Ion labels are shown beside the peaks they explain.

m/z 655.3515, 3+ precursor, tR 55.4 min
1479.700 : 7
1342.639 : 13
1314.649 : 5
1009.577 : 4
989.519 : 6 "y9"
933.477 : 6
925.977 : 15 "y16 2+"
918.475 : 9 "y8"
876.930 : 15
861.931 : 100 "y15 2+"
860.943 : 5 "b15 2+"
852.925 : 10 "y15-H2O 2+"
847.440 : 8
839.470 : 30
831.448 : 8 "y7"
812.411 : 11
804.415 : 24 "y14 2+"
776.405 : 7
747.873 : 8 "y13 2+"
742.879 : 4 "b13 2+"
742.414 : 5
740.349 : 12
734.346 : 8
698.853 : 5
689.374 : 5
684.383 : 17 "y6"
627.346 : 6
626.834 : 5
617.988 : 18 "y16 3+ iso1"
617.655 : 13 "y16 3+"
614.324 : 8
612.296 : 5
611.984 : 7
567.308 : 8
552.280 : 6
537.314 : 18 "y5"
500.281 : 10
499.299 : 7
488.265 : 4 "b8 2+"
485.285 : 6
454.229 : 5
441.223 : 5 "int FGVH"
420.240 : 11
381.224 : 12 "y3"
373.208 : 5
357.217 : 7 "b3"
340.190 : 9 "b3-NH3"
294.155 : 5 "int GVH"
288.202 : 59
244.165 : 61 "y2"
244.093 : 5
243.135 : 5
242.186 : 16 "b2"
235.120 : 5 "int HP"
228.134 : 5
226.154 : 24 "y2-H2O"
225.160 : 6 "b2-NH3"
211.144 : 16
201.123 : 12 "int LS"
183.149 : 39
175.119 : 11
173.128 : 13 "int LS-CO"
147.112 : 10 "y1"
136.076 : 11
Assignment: LKDLSRFDASFFGVHPK
Probability correct: 99%
Also possible: none in contention
Modified residues: none | Chemical formula: C92H138N24O24 | Theoretical neutral mass: 1963.0316 Da | Error: +0.6 ppm | Matched intensity: 54% | Bonds covered: 13 of 16 | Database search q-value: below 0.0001 | Protein's organism: Homo sapiens | Neutral mass: 1963.033 Da

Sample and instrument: The origin of the sample is Homo sapiens. Sample details: strain: HEK293; material: cell lysate; extract: GFP-Trap affinity pull-down. Proteolysis: trypsin. Measured on Q Exactive HF-X (HCD).